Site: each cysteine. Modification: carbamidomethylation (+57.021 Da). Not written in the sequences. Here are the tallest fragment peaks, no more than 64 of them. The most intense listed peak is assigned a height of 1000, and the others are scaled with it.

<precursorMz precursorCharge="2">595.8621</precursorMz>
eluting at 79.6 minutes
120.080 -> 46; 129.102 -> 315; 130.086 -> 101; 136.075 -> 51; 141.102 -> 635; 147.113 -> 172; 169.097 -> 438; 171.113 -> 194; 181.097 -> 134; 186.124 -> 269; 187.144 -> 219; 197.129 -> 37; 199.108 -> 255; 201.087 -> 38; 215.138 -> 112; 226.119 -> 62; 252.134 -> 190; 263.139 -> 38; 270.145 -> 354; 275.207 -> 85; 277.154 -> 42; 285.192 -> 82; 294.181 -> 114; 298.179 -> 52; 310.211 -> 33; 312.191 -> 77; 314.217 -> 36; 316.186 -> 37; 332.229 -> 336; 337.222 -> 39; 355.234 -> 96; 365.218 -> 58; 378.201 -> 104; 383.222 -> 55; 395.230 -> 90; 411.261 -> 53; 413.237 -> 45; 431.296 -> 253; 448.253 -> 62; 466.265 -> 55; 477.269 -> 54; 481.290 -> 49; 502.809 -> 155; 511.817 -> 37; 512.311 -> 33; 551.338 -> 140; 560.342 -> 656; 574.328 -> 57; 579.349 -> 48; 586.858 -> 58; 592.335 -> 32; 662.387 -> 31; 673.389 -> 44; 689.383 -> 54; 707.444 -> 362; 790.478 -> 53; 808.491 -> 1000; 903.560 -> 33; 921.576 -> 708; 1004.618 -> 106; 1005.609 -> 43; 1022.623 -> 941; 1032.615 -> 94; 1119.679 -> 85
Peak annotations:
147.113  y1 +K
275.207  y2 +K
332.229  y3 +G
431.296  y4 +V
707.444  y6 +LY
808.491  y7 +T
921.576  y8 +L
1022.623  y9 +T
511.817  y9^2
1119.679  y10 +P
560.342  y10^2
169.097  b2 +AP
270.145  b3 +T
129.102  y1-H2O
130.086  y1-NH3
314.217  y3-H2O
790.478  y7-H2O
903.560  y8-H2O
1004.618  y9-H2O
502.809  y9-H2O^2
551.338  y10-H2O^2
252.134  b3-H2O
365.218  b4-H2O
466.265  b5-H2O
579.349  b6-H2O
141.102  a2
586.858  p-H2O^2
171.113  internal-PT-CO
181.097  internal-PT-H2O
186.124  internal-GK
187.144  internal-TL-CO
197.129  internal-TL-H2O
199.108  internal-PT
215.138  internal-TL
263.139  internal-YV
277.154  internal-LY
285.192  internal-VGK
294.181  internal-PTL-H2O
312.191  internal-PTL
316.186  internal-TLT
378.201  internal-TLY
413.237  internal-PTLT
448.253  internal-YVGK
477.269  internal-TLYV
689.383  internal-PTLTLY
136.075  immonium Y
Call: APTLTLYVGKK
Confidence: confident
Lower-ranked matches: none
PTMs: none; Molecular formula: C56H95N13O15; Calculated mass: 1189.7071 Da; Bonds covered: 9 of 10; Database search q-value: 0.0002; Measured neutral mass: 1189.710 Da

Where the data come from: Sample species: Homo sapiens. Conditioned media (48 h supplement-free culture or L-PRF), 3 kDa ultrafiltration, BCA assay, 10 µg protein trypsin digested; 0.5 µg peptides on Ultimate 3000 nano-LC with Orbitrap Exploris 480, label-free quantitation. Conditions of this sample: material: L-PRF conditioned medium; extract: conditioned medium, 3 kDa ultrafiltration. Digestion of the proteins employed trypsin. Fragmentation used: HCD.